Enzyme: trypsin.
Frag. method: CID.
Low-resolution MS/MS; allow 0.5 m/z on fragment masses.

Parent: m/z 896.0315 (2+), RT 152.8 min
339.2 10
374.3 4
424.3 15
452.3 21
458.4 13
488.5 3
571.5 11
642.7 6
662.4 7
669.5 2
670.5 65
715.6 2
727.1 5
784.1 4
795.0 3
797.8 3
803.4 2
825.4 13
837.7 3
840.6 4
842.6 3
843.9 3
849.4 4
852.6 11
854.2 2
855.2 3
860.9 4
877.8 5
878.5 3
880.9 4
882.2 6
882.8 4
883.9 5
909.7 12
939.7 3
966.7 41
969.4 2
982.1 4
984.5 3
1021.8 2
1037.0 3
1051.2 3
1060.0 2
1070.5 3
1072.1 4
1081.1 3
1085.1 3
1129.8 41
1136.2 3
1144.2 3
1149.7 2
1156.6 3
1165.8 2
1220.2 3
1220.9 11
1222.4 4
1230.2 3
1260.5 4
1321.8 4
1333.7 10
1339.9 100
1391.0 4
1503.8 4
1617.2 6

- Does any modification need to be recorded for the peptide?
  Yes, it has cyclisation to pyroglutamate on the N-terminus.

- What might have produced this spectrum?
  1. [Gln->pyro-Glu]-QLNIPIYGGPLALGLIR [99%]

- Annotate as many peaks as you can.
  339.2	b3
424.3	a4
452.3	b4
458.4	y4
571.5	y5
662.4	b6
670.5	y13++
727.1	y14++
784.1	y15++
825.4	b7
840.6	y16++
852.6	y8
909.7	y9
939.7	b9
966.7	y10
1129.8	y11
1149.7	b11
1220.9	b12
1333.7	b13
1339.9	y13
1503.8	b15